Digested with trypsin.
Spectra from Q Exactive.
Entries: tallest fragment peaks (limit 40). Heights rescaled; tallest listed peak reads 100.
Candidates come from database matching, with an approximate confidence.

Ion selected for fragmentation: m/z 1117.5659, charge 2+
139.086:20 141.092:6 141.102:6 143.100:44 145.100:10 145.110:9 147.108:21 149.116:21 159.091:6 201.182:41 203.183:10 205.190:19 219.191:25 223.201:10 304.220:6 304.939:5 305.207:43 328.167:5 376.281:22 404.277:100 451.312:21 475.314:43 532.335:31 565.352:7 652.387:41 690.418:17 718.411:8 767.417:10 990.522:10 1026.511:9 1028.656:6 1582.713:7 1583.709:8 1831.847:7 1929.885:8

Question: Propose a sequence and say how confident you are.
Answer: (+304.21)-VAGWGNTMSSTADSNK(+304.21), probability 0.99

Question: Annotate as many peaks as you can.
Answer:
m/z 404.277: b1
m/z 475.314: b2
m/z 652.387: y3
m/z 532.335: b3
m/z 376.281: a1
m/z 451.312: y1
m/z 690.418: a4
m/z 767.417: y4
m/z 990.522: b7
m/z 718.411: b4
m/z 565.352: y2
m/z 159.091: immonium W

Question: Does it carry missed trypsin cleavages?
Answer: There are none.